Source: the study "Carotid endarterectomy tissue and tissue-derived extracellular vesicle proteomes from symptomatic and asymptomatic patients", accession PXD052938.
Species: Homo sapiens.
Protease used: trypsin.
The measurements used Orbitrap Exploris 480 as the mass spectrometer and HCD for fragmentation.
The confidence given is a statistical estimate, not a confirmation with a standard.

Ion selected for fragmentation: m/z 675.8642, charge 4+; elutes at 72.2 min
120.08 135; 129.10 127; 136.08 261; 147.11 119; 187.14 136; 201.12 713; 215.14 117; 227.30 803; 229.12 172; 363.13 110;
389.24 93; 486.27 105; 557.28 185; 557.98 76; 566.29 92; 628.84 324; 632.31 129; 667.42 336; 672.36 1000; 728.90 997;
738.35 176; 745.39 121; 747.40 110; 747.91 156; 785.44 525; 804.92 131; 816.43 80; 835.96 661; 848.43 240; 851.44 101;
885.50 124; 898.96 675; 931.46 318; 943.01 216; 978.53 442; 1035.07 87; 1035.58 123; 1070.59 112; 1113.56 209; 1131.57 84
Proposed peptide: VGLSGM(+15.99)AIADVTLLSGFHALRADLEK [0.90]
PTMs: oxidation on M6
Precursor error: -1.5 ppm
Matched intensity: 69%
Observed mass: 2699.428 Da
Stretches of unproven order: V1-M6, G16-D23, L24-E25
Peak identities: y1 +K = 147.11; y3 +LE = 389.24; y11++ = 628.84; y12++ +S = 672.36; y13++ +L = 728.90; y13+++ = 486.27; y14++ +L = 785.44; y15++ +T = 835.96; y16++ +V = 885.50; y17++ +D = 943.01; y18++ +A = 978.53; y19++ +I = 1035.07; y20++ +A = 1070.59; b7 = 632.31; b8 +I = 745.39; b9 +A = 816.43; b10 +D = 931.46; b12 +VT = 1131.57; b12-H2O = 1113.56; a2 = 129.10; internal TL-CO = 187.14; internal LS = 201.12; internal TL = 215.14; internal DL = 229.12; internal SGM(+15.99)A = 363.13; imm(F) = 120.08; y19++ isotope = 1035.58